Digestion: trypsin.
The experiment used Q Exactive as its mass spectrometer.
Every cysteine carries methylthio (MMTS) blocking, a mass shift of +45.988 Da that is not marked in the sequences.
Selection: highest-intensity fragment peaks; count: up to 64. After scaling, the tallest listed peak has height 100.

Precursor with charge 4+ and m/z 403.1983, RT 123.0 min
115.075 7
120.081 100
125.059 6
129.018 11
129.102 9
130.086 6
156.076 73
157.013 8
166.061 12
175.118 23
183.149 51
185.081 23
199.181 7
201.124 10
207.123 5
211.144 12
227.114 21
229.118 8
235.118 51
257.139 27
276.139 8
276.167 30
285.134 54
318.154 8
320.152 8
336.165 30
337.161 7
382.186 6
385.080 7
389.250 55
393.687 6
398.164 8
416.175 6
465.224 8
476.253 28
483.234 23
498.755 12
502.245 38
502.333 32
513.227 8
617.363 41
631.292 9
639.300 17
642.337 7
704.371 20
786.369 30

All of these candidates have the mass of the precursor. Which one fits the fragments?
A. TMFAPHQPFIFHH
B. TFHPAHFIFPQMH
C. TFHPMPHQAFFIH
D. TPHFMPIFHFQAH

Chosen: D (TPHFMPIFHFQAH). Ion types: b and y; matched: 1 for A, 3 for B, 3 for C and 10 for D.

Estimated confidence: secure, 99%
Assignments: 156.076 = y1, 227.114 = y2, 502.245 = y4, 639.300 = y5, 320.152 = y5²⁺, 786.369 = y6, 393.687 = y6²⁺, 498.755 = y8²⁺, 336.165 = b3, 483.234 = b4, 337.161 = y3-H2O, 318.154 = b3-H2O, 465.224 = b4-H2O, 382.186 = int PHF, 416.175 = int HFM, 513.227 = int PHFM, 642.337 = int PIFHF, 120.081 = Imm-F